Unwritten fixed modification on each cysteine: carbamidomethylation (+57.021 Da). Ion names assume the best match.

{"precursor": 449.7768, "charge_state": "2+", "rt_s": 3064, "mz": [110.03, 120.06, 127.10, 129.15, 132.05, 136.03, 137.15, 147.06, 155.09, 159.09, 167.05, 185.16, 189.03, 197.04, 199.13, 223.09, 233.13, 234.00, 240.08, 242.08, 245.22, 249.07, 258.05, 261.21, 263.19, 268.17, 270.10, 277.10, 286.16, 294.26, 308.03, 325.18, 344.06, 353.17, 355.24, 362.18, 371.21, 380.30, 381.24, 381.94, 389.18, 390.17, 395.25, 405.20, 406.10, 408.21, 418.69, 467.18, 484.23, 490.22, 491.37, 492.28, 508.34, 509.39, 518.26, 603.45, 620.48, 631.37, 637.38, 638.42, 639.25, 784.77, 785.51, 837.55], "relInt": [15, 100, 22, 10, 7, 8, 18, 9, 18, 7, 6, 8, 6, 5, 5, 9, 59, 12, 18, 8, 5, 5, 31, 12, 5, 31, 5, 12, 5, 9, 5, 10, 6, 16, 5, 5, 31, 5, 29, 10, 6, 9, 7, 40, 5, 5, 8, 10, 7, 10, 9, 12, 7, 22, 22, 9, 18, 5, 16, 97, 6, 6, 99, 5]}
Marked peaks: 155.09 y1; 268.17 y2; 381.24 y3; 509.39 y4; 638.42 y5; 785.51 y6; 261.21 b2; 390.17 b3; 518.26 b4; 631.37 b5; 137.15 y1-H2O; 233.13 a2; 362.18 a3; 120.06 imm F; 639.25 y5 isotope
Peptide: LFEQILK(+8.01)
Chance of being right: 99%
PTMs: a heavy SILAC label on K7
Molecular formula: C37[13C]6H71N7[15N]2O11
Calculated monoisotopic mass: 897.5415 Da
Mass error: -2.7 ppm
Explained intensity: 52%
Bonds covered: 6 of 6
Observed mass: 897.539 Da
Residues the ladder does not order: none

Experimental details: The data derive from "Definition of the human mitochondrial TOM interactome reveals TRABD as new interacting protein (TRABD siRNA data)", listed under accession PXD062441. Biological source: Homo sapiens. Experimental condition: strain: HEK293 Flp-In T-REx; material: whole cell lysate; medium: SILAC DMEM high glucose with 10% dialyzed FBS; time: 72 h after siRNA transfection; silac mix: TRABD siRNA versus non-targeting siRNA. Proteins were proteolysed with trypsin. Fragmentation was carried out by HCD, with Orbitrap Ascend as the instrument. Low-resolution MS/MS; allow 0.5 m/z on fragment masses.